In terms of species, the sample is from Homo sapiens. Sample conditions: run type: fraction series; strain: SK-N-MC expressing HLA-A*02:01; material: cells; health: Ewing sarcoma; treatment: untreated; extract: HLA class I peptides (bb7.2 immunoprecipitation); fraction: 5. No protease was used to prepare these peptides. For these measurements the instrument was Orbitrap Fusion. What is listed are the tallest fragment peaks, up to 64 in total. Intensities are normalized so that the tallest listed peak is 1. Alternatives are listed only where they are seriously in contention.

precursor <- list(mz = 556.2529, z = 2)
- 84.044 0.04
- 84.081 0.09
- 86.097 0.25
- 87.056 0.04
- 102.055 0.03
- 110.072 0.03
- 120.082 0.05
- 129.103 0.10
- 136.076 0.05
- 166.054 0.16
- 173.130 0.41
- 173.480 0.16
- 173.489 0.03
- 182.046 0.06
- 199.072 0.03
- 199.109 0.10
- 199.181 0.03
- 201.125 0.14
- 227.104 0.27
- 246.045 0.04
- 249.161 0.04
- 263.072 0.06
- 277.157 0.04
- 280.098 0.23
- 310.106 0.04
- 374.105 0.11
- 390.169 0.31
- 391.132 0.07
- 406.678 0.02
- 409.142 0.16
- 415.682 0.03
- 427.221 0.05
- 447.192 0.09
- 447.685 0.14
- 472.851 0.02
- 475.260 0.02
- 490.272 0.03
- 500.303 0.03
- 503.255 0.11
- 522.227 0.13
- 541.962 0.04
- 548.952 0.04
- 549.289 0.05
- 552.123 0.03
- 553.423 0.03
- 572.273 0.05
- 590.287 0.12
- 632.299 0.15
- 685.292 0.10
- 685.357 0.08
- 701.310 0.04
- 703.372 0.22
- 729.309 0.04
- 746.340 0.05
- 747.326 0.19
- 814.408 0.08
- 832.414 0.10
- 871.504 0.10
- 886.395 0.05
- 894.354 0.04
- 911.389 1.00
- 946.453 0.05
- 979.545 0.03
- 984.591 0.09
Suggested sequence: SLPEYLENM[Oxidation] (prob. 0.99)
Precursor error: +0.8 ppm | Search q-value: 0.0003 | Organism: Homo sapiens
Matched peaks: 166.054 -> y1; 280.098 -> y2; 409.142 -> y3; 522.227 -> y4; 685.292 -> y5; 911.389 -> y7; 201.125 -> b2; 427.221 -> b4; 590.287 -> b5; 703.372 -> b6; 832.414 -> b7; 946.453 -> b8; 263.072 -> y2-NH3; 391.132 -> y3-H2O; 894.354 -> y7-NH3; 572.273 -> b5-H2O; 685.357 -> b6-H2O; 814.408 -> b7-H2O; 173.130 -> a2; 199.109 -> internal PE-CO; 227.104 -> internal PE; 249.161 -> internal YL-CO; 277.157 -> internal YL; 390.169 -> internal PEY; 503.255 -> internal LPEY; 632.299 -> internal PEYLE; 746.340 -> internal PEYLEN; 84.044 -> immonium E-H2O; 86.097 -> immonium L/I; 87.056 -> immonium N; 102.055 -> immonium E; 136.076 -> immonium Y